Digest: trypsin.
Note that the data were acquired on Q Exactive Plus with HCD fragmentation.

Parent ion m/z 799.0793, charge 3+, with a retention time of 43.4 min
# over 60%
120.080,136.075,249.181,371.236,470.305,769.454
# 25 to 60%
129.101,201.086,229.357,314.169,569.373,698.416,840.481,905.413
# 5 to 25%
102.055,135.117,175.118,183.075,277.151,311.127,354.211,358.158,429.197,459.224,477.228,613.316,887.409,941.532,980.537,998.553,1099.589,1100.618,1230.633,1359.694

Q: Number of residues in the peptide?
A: Number of residues: 22.

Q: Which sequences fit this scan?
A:
#1 EALYLADEIFMTGTAAEVVPVR, confident

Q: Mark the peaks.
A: y1 = 175.118, y3 = 371.236, y4 = 470.305, y5 = 569.373, y6 = 698.416, y7 = 769.454, y8 = 840.481, y9 = 941.532, y10 = 998.553, y11 = 1099.589, y12 = 1230.633, b2 = 201.086, b3 = 314.169, b4 = 477.228, b8 = 905.413, y3-NH3 = 354.211, y10-H2O = 980.537, y13-H2O = 1359.694, b2-H2O = 183.075, b4-H2O = 459.224, b8-H2O = 887.409, a1 = 102.055, internal-LY = 277.151, internal-DEI = 358.158, internal-LADE = 429.197, Imm-F = 120.080, Imm-Y = 136.075

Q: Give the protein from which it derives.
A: Branched-chain-amino-acid aminotransferase (ilvE, Q9KVV9), residues 252 to 273.

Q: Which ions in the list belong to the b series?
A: b2, b3, b4 and b8.